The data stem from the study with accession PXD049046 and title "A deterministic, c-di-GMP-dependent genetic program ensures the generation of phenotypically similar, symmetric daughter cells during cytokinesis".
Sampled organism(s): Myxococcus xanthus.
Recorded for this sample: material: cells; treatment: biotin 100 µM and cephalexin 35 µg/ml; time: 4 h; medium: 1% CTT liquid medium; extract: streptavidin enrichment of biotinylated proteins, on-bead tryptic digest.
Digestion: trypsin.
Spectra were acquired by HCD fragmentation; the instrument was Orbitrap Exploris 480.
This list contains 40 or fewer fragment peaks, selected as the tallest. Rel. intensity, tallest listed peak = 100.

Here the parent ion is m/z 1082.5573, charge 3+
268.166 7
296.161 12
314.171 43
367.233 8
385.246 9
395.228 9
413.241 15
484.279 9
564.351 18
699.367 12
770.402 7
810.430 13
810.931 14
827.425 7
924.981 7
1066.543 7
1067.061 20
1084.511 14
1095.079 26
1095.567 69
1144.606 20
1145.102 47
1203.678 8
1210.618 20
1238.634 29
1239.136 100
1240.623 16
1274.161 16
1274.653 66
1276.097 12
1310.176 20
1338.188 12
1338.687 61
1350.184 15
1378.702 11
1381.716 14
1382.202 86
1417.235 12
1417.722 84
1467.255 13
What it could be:
* ELAVASGAAGMVGGQVLDTAEDRPSALDYLIR	0.90
Chemical formula: C139H229N39O48S
Calculated monoisotopic mass: 3244.6398 Da
Precursor mass error: +3.2 ppm
Share of listed intensity explained: 36%
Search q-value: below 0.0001
Precursor neutral mass: 3244.650 Da
Order not fixed by the main ion series: E1-A3, G7-A8, G14-D18, T19-D22, R23-D28, Y29-R32
Fragment ions:
296.161	b3-H2O
314.171	b3
385.246	a4
395.228	b4-H2O
413.241	b4
484.279	b5
564.351	y4
699.367	b8
770.402	b9
810.430	y14++
810.931	y14++ isotope
827.425	b10
1066.543	y19++
1095.079	y20++
1144.606	y21++
1145.102	y21++ isotope
1203.678	y10
1238.634	y23++
1274.161	y24++
1338.188	y26++
1381.716	y27++
1417.235	y28++